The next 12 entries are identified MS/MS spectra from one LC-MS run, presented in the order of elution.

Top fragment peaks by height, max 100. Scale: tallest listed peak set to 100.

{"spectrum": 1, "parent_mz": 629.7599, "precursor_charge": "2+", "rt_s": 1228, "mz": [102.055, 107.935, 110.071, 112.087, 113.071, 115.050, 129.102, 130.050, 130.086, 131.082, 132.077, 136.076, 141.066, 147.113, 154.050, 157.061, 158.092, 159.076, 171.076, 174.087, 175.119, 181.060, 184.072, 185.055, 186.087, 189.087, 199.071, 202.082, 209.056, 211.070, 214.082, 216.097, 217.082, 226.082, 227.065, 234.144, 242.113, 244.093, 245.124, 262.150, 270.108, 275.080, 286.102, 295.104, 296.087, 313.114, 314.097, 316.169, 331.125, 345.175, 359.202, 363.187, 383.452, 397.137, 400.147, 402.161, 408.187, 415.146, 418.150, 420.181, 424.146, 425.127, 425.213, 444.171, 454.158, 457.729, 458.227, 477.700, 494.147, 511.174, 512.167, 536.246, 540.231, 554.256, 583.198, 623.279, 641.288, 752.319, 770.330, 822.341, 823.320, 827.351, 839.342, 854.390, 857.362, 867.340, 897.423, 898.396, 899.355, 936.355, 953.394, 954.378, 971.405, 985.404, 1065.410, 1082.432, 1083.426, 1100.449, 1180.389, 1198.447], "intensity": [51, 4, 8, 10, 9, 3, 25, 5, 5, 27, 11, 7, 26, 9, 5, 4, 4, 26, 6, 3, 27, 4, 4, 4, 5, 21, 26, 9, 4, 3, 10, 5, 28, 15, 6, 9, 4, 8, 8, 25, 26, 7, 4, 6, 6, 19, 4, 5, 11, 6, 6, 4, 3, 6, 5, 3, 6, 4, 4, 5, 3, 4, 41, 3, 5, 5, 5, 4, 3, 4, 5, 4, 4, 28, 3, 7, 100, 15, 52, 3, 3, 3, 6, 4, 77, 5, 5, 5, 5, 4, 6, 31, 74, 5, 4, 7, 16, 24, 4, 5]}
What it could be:
1. ASENSESEYSR (confidence 0.99)
Assignments: 102.06 (immonium E) | 112.09 (immonium R-17) | 131.08 (a2) | 136.08 (immonium Y) | 141.07 (b2-18) | 158.09 (y1-17) | 159.08 (b2) | 174.09 (int(NS-28)) | 175.12 (y1) | 184.07 (int(NS-18)) | 189.09 (int(SE-28)) | 199.07 (int(SE-18)) | 202.08 (int(NS)) | 216.10 (int(EN-28)) | 217.08 (int(SE)) | 226.08 (int(EN-18)) | 244.09 (int(EN)) | 245.12 (y2-17) | 262.15 (y2) | 270.11 (b3-18) | 313.11 (int(SEN-18)) | 331.13 (int(SEN)) | 402.16 (b4) | 408.19 (y3-17) | 420.18 (y7-18(2+)) | 425.21 (y3) | 536.25 (y4-18) | 554.26 (y4) | 623.28 (y5-18) | 641.29 (y5) | 752.32 (y6-18) | 770.33 (y6) | 857.36 (y7) | 953.39 (y8-18) | 954.38 (y8-17) | 971.41 (y8) | 1082.43 (y9-18) | 1083.43 (y9-17) | 1100.45 (y9)

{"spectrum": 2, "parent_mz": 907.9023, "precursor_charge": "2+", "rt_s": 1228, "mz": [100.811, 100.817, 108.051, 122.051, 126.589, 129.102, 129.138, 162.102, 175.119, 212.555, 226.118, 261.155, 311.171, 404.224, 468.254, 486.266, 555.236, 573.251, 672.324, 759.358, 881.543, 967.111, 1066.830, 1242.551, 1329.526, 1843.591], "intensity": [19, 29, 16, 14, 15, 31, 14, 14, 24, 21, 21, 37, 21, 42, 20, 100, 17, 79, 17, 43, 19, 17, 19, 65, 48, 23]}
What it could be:
1. KAEEDPEAADSGEPQNK (confidence 0.90)
Assignments: 129.10 (y1-18) | 226.12 (int(PQ)) | 261.16 (y2) | 311.17 (b3-18) | 468.25 (y4-18) | 486.27 (y4) | 555.24 (b5-18) | 573.25 (b5) | 672.32 (y6) | 759.36 (y7) | 1242.55 (y12) | 1329.53 (b13)

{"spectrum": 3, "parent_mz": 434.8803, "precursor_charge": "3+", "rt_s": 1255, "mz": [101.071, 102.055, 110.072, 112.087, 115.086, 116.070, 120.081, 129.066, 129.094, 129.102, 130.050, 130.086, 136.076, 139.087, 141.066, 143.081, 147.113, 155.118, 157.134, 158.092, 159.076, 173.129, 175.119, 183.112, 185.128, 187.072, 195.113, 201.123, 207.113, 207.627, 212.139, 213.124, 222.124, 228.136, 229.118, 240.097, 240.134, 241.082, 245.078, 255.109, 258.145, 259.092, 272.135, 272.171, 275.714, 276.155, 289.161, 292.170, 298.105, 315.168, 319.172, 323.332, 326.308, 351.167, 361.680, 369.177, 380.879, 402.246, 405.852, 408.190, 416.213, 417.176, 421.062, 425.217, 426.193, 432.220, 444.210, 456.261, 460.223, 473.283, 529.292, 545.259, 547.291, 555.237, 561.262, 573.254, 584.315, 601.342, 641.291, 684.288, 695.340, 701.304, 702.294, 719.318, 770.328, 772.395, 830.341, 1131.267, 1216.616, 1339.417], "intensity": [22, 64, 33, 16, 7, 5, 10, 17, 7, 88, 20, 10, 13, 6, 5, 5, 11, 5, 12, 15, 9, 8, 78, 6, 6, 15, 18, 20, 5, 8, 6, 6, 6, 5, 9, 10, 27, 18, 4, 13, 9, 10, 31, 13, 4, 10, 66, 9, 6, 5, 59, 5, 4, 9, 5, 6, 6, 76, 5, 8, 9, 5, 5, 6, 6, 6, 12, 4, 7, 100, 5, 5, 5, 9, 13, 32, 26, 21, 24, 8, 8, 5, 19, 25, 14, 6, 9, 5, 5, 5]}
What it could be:
1. KEGEEEQAINR (confidence 0.99)
Assignments: 101.07 (immonium Q) | 102.06 (immonium E) | 112.09 (immonium R-17) | 158.09 (y1-17) | 175.12 (y1) | 240.13 (b2-18) | 258.15 (b2) | 272.14 (y2-17) | 289.16 (y2) | 315.17 (b3) | 402.25 (y3) | 416.21 (a4) | 444.21 (b4) | 456.26 (y4-17) | 473.28 (y4) | 545.26 (a5) | 555.24 (b5-18) | 573.25 (b5) | 584.32 (y5-17) | 601.34 (y5) | 684.29 (b6-18) | 702.29 (b6)

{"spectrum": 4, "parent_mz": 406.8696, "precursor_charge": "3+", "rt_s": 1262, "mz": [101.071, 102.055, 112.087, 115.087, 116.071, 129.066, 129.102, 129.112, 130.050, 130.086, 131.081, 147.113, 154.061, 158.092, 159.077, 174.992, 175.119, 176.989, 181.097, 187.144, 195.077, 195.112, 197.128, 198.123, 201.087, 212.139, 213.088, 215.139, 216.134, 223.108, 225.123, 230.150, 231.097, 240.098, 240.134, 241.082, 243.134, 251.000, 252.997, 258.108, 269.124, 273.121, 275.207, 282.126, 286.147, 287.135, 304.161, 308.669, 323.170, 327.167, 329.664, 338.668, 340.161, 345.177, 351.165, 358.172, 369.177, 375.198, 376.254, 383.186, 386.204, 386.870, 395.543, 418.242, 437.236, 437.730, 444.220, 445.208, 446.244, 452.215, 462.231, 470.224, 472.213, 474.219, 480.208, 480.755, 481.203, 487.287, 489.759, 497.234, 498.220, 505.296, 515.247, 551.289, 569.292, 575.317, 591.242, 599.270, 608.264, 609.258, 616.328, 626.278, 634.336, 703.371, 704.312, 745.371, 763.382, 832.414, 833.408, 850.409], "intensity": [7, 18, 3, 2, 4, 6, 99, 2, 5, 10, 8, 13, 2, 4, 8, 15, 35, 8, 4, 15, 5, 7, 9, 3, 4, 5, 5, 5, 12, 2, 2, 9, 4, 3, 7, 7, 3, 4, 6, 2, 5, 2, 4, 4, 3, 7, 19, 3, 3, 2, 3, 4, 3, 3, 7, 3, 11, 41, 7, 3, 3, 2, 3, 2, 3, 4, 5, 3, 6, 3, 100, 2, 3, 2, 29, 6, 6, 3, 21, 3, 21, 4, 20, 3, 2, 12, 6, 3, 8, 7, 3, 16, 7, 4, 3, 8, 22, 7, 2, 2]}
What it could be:
1. EEKEQLSAER (confidence 0.99)
Assignments: 101.07 (immonium Q) | 102.06 (a1) | 112.09 (immonium R-17) | 129.11 (immonium R) | 158.09 (y1-17) | 175.12 (y1) | 223.11 (y4-17(2+)) | 231.10 (a2) | 241.08 (b2-18) | 286.15 (y2-18) | 287.14 (y2-17) | 304.16 (y2) | 358.17 (y3-17) | 369.18 (b3-18) | 375.20 (y3) | 386.20 (int(KEQ)) | 444.22 (y4-18) | 445.21 (y4-17) | 462.23 (y4) | 480.76 (y8(2+)) | 498.22 (b4-18) | 515.25 (int(EKEQ)) | 575.32 (y5) | 626.28 (b5-18) | 703.37 (y6) | 832.41 (y7)

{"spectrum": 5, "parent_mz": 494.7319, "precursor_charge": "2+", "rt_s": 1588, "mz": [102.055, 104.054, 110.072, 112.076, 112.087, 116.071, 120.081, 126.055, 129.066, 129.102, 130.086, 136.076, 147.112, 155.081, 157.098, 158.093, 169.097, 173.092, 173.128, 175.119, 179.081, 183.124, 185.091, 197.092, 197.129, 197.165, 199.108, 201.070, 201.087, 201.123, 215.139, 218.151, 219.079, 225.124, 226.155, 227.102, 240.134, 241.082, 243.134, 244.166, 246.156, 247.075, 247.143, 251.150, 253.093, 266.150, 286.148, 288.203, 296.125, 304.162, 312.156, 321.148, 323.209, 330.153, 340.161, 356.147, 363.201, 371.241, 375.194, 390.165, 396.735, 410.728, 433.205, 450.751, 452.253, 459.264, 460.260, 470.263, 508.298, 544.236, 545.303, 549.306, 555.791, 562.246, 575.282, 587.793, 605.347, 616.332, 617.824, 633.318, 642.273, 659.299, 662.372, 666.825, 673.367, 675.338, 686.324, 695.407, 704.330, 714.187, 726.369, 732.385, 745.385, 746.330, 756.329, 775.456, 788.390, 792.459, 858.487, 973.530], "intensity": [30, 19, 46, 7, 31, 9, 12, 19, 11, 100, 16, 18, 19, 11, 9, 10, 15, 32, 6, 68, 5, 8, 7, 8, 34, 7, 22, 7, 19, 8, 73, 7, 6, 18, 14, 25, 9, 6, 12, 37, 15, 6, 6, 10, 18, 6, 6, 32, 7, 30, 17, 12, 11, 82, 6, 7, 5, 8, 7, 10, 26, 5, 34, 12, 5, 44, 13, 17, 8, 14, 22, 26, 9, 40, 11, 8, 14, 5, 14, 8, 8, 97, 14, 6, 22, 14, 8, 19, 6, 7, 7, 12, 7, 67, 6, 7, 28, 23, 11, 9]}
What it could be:
1. ELSPEEER (confidence 0.99)
Assignments: 102.06 (a1) | 112.09 (immonium R-17) | 158.09 (y1-17) | 175.12 (y1) | 215.14 (a2) | 225.12 (b2-18) | 243.13 (b2) | 286.15 (y2-18) | 304.16 (y2) | 312.16 (b3-18) | 321.15 (y5-18(2+)) | 330.15 (y5(2+)) | 356.15 (int(PEE)) | 433.21 (y3) | 544.24 (y4-18) | 562.25 (y4) | 642.27 (y5-17) | 659.30 (y5) | 746.33 (y6)

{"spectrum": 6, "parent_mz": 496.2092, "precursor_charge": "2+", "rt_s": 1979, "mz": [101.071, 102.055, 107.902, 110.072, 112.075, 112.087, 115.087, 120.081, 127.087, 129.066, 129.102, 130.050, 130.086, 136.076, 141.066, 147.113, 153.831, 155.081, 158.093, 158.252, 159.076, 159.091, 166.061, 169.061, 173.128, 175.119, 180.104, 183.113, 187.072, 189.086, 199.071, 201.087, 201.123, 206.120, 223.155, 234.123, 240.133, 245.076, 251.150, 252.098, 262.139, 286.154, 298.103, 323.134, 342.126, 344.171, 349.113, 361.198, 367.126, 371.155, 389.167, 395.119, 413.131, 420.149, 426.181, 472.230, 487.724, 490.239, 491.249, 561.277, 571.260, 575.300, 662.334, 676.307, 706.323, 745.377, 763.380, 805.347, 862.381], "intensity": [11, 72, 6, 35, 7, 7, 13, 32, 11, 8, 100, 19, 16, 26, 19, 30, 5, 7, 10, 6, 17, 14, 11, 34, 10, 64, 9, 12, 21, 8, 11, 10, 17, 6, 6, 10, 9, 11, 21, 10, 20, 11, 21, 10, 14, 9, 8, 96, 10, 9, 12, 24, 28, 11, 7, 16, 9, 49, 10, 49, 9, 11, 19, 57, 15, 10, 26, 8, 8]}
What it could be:
1. EGEDAEWR (confidence 0.99)
Assignments: 102.06 (a1) | 112.09 (immonium R-17) | 158.09 (y1-17) | 159.08 (a2) | 159.09 (immonium W) | 169.06 (b2-18) | 175.12 (y1) | 187.07 (b2) | 201.09 (int(AE)) | 245.08 (int(ED)) | 298.10 (b3-18) | 344.17 (y2-17) | 361.20 (y2) | 413.13 (b4-18) | 472.23 (y3-18) | 490.24 (y3) | 561.28 (y4) | 676.31 (y5) | 805.35 (y6)

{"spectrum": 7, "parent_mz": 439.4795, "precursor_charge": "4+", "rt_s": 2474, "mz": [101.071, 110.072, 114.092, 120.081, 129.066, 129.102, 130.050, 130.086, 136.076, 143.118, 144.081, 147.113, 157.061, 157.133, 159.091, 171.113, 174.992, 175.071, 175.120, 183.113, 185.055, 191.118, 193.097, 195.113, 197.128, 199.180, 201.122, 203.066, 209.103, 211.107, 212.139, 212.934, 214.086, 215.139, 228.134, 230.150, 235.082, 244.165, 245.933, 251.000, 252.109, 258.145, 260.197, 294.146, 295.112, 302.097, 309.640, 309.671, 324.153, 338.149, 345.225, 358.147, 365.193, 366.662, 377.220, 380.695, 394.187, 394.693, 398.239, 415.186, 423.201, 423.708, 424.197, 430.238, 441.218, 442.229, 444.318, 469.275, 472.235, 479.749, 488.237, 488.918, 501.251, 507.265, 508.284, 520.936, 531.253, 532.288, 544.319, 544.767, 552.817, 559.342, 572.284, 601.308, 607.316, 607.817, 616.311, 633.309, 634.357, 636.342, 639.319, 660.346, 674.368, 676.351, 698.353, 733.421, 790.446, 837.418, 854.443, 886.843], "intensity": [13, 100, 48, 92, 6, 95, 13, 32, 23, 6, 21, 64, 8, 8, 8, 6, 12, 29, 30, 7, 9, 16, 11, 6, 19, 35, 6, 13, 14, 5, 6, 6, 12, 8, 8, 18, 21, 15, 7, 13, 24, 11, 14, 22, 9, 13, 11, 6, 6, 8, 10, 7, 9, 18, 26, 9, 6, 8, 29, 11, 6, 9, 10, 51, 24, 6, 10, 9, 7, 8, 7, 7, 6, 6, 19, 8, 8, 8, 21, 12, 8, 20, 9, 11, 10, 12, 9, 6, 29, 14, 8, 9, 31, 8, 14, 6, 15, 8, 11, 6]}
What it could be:
1. IINHAAGSHGVSGIFM[Oxidation]K (confidence 0.99)
Assignments: 110.07 (immonium H) | 120.08 (immonium F) | 129.10 (y1-18) | 130.09 (y1-17) | 147.11 (y1) | 199.18 (a2) | 230.15 (y2-64) | 258.15 (int(SGI)) | 294.15 (y2) | 365.19 (int(INH)) | 377.22 (y3-64) | 394.19 (int(NHAA)) | 441.22 (y3) | 442.23 (b9-18(2+)) | 472.24 (y14(3+)) | 479.75 (b10(2+)) | 531.25 (y10-17(2+)) | 532.29 (b5-17) | 601.31 (b13(2+)) | 607.32 (y13-64(2+)) | 607.82 (y13-64(2+) M+1) | 634.36 (y6-64) | 639.32 (y13(2+)) | 660.35 (b7-17) | 698.35 (y6) | 733.42 (y7-64) | 790.45 (y8-64) | 837.42 (y8-17) | 854.44 (y8)

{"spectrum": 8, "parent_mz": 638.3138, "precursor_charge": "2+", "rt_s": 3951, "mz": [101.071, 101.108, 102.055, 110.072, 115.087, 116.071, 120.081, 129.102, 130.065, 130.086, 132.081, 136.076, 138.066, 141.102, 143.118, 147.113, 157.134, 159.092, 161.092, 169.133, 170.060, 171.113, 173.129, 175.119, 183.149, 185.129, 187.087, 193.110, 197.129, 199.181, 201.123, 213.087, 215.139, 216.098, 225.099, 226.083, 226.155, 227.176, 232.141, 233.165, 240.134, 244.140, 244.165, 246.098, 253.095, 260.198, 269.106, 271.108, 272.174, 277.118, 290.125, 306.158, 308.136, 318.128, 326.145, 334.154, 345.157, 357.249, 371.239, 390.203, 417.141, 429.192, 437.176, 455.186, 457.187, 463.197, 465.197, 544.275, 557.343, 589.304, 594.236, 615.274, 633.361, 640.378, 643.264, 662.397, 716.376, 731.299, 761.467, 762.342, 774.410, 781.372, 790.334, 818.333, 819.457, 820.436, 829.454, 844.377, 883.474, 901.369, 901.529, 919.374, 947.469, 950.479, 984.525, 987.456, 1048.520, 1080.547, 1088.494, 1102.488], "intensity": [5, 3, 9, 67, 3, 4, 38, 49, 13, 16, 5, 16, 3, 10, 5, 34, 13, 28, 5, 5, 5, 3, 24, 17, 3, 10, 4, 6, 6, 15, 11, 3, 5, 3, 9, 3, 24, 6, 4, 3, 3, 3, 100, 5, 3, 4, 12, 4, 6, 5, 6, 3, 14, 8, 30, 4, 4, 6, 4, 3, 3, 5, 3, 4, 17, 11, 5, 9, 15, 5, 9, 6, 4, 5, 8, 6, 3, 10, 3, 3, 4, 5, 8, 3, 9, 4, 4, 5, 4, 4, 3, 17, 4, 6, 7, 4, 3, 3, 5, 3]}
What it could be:
1. TSHMWFEIPK (confidence 0.99)
Assignments: 101.11 (immonium K) | 102.06 (immonium E) | 110.07 (immonium H) | 120.08 (immonium F) | 129.10 (y1-18) | 130.09 (y1-17) | 147.11 (y1) | 159.09 (immonium W) | 161.09 (a2) | 225.10 (int(SH)) | 226.16 (y2-18) | 244.17 (y2) | 269.11 (int(HM)) | 277.12 (int(FE)) | 306.16 (int(WF-28)) | 308.14 (b3-18) | 318.13 (int(MW)) | 326.15 (b3) | 334.15 (int(WF)) | 357.25 (y3) | 390.20 (int(FEI)) | 429.19 (a4) | 455.19 (int(HMW)) | 457.19 (b4) | 463.20 (int(WFE)) | 465.20 (int(MWF)) | 544.28 (y8(2+)) | 594.24 (int(MWFE)) | 615.27 (a5) | 633.36 (y5) | 643.26 (b5) | 762.34 (a6) | 790.33 (b6) | 901.37 (b7-18) | 919.37 (b7) | 950.48 (y7)

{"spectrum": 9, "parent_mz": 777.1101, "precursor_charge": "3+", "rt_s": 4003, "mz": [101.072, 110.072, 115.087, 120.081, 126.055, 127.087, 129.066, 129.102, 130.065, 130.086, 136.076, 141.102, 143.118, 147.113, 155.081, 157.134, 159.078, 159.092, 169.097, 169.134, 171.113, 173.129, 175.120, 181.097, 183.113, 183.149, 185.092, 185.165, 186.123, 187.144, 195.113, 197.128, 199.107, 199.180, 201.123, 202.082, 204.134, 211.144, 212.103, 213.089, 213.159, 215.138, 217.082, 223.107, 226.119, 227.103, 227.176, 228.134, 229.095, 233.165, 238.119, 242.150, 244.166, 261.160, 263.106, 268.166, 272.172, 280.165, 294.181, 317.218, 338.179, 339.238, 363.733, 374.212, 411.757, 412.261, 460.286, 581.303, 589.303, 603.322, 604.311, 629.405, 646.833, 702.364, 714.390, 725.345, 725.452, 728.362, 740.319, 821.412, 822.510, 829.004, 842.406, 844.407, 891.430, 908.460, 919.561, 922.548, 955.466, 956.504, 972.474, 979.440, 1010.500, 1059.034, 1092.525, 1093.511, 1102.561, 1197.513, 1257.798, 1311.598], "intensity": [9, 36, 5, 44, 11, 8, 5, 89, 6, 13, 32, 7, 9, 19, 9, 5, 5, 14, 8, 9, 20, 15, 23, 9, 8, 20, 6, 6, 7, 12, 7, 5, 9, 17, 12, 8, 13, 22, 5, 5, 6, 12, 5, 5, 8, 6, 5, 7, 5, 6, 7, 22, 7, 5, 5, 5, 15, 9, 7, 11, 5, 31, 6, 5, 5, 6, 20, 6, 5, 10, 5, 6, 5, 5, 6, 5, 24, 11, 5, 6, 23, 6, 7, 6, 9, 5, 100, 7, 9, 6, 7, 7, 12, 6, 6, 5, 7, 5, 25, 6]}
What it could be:
1. IGSNNSTTPTVPLKPPPPLTLGK (confidence 0.90)
Assignments: 129.10 (y1-18) | 130.09 (y1-17) | 143.12 (a2) | 147.11 (y1) | 171.11 (b2) | 186.12 (y2-18) | 201.12 (y4-17(2+)) | 204.13 (y2) | 317.22 (y3) | 339.24 (int(PLK)) | 411.76 (y8(2+)) | 460.29 (y9(2+)) | 629.41 (y12(2+)) | 725.45 (y7) | 822.51 (y8) | 919.56 (y9) | 922.55 (y18(2+)) | 1257.80 (y12)

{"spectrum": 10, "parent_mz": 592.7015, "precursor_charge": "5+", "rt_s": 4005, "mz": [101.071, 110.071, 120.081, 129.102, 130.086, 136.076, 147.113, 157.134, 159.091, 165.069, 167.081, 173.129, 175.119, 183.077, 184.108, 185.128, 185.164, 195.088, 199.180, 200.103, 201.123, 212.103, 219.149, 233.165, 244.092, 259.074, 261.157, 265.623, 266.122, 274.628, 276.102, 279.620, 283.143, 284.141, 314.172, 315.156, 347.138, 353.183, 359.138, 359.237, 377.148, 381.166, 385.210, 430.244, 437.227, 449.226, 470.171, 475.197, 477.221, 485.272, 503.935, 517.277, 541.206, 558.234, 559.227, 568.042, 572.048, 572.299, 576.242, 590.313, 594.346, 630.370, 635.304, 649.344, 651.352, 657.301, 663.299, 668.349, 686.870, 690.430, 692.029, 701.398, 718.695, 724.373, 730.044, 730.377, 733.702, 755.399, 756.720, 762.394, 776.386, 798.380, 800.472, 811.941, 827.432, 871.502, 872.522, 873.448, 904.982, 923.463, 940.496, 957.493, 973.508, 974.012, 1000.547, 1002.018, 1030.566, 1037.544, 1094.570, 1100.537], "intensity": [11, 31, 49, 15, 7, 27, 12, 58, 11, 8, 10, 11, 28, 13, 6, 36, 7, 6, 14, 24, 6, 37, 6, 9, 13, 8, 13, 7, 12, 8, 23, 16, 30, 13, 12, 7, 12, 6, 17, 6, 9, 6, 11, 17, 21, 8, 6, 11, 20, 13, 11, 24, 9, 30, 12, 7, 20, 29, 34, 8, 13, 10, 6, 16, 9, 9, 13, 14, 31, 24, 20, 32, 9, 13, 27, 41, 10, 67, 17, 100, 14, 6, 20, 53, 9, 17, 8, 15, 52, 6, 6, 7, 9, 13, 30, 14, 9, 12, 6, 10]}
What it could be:
1. AQM[Oxidation]QTVPNAGHWIHADRPQDFIAAIR (confidence 0.99)
Assignments: 101.07 (immonium Q) | 110.07 (immonium H) | 120.08 (immonium F) | 157.13 (int(IA-28)) | 159.09 (immonium W) | 173.13 (int(TV-28)) | 175.12 (y1) | 183.08 (b2-17) | 184.11 (int(PN-28)) | 185.13 (int(IA)) | 195.09 (int(GH)) | 200.10 (b2) | 201.12 (int(TV)) | 212.10 (int(PN)) | 244.09 (int(QD)) | 276.10 (int(QM[Oxidation])) | 283.14 (b3-64) | 347.14 (b3) | 359.14 (int(M[Oxidation]QT-18)) | 359.24 (y3) | 377.15 (int(M[Oxidation]QT)) | 381.17 (int(GHW)) | 437.23 (int(HWI)) | 475.20 (b4) | 477.22 (int(PNAGH)) | 503.94 (y13(3+)) | 558.23 (b5-18) | 576.24 (b5) | 649.34 (y16(3+)) | 651.35 (y11(2+)) | 657.30 (b6-18) | 663.30 (int(PNAGHW)) | 668.35 (y17(3+)) | 686.87 (y12(2+)) | 690.43 (y6) | 692.03 (y18(3+)) | 730.04 (y19(3+)) | 730.38 (y19(3+) M+1) | 755.40 (y13(2+)) | 762.39 (y20(3+)) | 811.94 (y14(2+)) | 904.98 (y15(2+)) | 973.51 (y16(2+)) | 974.01 (y16(2+) M+1) | 1002.02 (y17(2+)) | 1030.57 (y9) | 1037.54 (y18(2+)) | 1094.57 (y19(2+))

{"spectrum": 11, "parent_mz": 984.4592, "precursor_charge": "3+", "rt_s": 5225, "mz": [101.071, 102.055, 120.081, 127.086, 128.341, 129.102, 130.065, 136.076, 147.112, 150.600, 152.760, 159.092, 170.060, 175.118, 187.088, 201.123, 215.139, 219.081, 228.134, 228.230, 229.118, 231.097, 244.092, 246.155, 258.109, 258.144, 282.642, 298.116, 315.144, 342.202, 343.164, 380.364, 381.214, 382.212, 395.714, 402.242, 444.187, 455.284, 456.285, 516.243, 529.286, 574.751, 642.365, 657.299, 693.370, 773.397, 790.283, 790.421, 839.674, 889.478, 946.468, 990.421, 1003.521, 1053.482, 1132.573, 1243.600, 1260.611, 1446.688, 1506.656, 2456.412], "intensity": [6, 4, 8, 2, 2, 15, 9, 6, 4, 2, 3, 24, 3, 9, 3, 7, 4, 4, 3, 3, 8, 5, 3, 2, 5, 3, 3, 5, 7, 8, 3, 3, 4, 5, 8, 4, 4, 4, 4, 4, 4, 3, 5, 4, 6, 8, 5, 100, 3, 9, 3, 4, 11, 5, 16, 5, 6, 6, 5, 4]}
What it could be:
1. SEKEEC[Carbamidomethyl]NLWTEVWQENVPGSFGGIR (confidence 0.90)
Assignments: 101.07 (immonium Q) | 102.06 (immonium E) | 120.08 (immonium F) | 159.09 (immonium W) | 175.12 (y1) | 201.12 (int(EV-28)) | 228.13 (int(NL)) | 229.12 (int(EV)) | 231.10 (int(TE)) | 244.09 (int(EN)) | 258.11 (int(QE)) | 258.14 (int(EK)) | 315.14 (int(WQ)) | 395.71 (y8(2+)) | 402.24 (y4) | 444.19 (int(WQE)) | 516.24 (int(WTEV)) | 693.37 (y7) | 773.40 (y14(2+)) | 790.42 (y8) | 889.48 (y9) | 990.42 (b8) | 1003.52 (y10) | 1132.57 (y11) | 1243.60 (y12-17) | 1260.61 (y12) | 1446.69 (y13)

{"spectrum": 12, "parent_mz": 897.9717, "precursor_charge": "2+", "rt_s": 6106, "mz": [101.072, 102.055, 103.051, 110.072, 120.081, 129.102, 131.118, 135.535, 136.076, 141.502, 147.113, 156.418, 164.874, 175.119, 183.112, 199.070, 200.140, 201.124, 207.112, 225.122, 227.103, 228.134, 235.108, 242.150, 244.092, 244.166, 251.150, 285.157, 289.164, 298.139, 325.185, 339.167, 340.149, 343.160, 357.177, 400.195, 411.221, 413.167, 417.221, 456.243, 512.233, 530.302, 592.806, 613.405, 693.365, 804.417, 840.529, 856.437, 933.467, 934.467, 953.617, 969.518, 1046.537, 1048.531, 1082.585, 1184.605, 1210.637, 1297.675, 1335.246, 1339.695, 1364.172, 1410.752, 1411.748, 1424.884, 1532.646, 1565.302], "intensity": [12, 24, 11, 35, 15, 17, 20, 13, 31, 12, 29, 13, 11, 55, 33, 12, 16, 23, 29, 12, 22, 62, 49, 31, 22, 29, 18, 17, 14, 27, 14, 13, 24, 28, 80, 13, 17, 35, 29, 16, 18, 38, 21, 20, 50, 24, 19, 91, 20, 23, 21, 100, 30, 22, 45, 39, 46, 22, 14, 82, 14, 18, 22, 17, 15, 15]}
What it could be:
1. LNEVEQLLYYLQNR (confidence 0.99)
Assignments: 101.07 (immonium Q) | 102.06 (immonium E) | 136.08 (immonium Y) | 175.12 (y1) | 200.14 (a2) | 228.13 (b2) | 242.15 (int(QL)) | 244.09 (int(NE)) | 289.16 (y2) | 339.17 (b3-18) | 340.15 (b3-17) | 343.16 (int(NEV)) | 357.18 (b3) | 400.20 (y3-17) | 417.22 (y3) | 456.24 (b4) | 530.30 (y4) | 693.37 (y5) | 856.44 (y6) | 969.52 (y7) | 1082.59 (y8) | 1210.64 (y9) | 1339.70 (y10)

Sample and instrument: Sample from Homo sapiens. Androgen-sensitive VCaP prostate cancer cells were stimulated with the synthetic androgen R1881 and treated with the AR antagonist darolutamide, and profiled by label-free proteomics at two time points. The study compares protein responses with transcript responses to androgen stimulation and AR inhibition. The sample: strain: VCaP; material: prostate cancer cell line. Digestion of the proteins employed trypsin. Spectra were recorded on Q Exactive Plus using HCD fragmentation.